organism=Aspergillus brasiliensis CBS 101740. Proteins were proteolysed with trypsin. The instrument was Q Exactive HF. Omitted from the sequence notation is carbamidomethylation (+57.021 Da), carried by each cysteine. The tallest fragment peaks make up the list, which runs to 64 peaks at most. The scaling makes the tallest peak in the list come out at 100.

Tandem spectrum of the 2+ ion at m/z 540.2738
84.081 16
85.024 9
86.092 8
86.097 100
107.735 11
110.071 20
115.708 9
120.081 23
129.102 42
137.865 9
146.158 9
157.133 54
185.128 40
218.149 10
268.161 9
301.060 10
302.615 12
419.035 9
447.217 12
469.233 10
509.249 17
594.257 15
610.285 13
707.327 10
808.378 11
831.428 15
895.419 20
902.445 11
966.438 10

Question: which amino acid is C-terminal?
K, that is, lysine.

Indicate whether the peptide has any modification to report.
Yes. Present: oxidation on M6.

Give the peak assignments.
218.149: y2 +AK
447.217: y4 +ND
594.257: y5 +M(ox)
707.327: y6 +I
808.378: y7 +T
895.419: y8 +S
966.438: y9 +A
185.128: b2 +IA
129.102: y1-H2O
157.133: a2
84.081: K-NH3 immonium
86.097: L/I immonium

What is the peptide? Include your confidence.
IASTIM(ox)NDAK (prob. 0.99)